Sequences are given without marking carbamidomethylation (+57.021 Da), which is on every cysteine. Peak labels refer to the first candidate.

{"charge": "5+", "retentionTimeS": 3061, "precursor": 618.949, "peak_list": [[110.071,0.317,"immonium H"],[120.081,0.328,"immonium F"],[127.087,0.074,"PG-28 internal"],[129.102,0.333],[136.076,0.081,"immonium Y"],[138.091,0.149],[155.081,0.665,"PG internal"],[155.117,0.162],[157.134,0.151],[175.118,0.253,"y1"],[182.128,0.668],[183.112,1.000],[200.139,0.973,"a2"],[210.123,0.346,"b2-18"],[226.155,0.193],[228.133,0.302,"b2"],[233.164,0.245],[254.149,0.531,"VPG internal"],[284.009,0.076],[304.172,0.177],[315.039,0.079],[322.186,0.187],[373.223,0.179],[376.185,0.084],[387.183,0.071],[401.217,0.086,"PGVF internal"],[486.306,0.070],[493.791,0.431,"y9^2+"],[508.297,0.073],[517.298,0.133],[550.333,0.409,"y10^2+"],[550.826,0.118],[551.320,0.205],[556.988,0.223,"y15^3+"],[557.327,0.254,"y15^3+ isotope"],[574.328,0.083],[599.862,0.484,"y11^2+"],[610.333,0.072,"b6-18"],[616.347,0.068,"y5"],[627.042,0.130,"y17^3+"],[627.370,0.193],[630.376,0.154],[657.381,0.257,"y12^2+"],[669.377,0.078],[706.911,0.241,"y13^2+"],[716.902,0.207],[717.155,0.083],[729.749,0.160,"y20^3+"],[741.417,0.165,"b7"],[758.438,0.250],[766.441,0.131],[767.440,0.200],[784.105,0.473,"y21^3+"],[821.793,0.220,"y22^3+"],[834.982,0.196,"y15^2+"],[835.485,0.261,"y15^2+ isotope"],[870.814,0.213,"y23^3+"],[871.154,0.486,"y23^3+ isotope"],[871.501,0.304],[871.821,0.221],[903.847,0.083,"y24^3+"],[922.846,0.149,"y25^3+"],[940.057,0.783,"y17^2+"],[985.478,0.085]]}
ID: QVPGVFLYNGHPIKQVDVLGTVIGVRER (very high)
PTMs: none | Formula: C141H228N40O38 | Theoretical neutral mass: 3089.7138 Da | Bond coverage: 16 of 27 | Source protein: CST complex subunit STN1 (STN1, Q9H668) | Protein positions: 42-69 | Precursor neutral mass: 3089.709 Da | Order not shown by the fragments: Q1-V2, N9-H11, P12-I13, K14-Q15, G20-I23, G24-E27

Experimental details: Taxonomy: Homo sapiens. The sample was digested using trypsin. Fragmentation was carried out by HCD.